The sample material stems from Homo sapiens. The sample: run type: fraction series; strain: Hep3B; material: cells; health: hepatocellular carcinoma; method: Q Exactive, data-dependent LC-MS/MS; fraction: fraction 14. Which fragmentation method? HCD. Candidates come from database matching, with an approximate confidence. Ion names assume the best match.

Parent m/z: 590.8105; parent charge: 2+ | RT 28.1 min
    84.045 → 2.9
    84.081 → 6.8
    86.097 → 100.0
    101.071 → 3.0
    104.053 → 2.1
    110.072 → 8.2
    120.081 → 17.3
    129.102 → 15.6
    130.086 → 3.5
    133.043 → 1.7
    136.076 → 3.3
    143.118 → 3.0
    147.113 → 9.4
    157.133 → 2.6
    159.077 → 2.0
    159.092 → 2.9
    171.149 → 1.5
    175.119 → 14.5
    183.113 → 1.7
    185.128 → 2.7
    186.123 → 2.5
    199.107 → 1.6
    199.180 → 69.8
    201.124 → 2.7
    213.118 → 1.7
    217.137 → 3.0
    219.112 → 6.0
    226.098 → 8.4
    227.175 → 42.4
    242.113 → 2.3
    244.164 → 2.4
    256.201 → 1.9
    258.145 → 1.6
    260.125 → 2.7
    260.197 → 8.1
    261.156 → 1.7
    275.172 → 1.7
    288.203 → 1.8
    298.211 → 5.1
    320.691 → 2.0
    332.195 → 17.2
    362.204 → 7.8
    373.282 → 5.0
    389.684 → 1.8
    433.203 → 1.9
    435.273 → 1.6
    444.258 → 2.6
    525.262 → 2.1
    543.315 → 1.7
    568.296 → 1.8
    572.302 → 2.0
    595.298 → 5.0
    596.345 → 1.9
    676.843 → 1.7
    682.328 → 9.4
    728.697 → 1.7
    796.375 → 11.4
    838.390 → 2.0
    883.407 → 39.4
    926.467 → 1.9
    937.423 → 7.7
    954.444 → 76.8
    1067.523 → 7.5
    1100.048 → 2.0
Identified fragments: 86.097 is Imm-L/I; 954.444 is y8+; 199.180 is a2+; 227.175 is b2+; 883.407 is y7+; 120.081 is Imm-F; 175.119 is y1+; 796.375 is y6+; 682.328 is y5+; 937.423 is y8-NH3+; 1067.523 is y9+; 298.211 is b3+; 595.298 is y4+; 185.128 is LA internal; 157.133 is LA-CO internal; 525.262 is y9-H2O++; 159.077 is AS internal; 433.203 is y7-H2O++; 288.203 is y2+; 389.684 is y6-H2O++; 133.043 is Imm-C(cam); 435.273 is y3+
Possible sequences:
1. LLASNSC(+57.02)FIR (prob. 99%)
Chemical formula: C51H85N15O15S; Calculated mass: 1179.6070 Da; Precursor error: -0.5 ppm; Backbone bonds with an ion: 9 of 9; Protein: Protein FRG1 (FRG1, Q14331); Location: 149-158; Species: Homo sapiens; Neutral mass: 1179.606 Da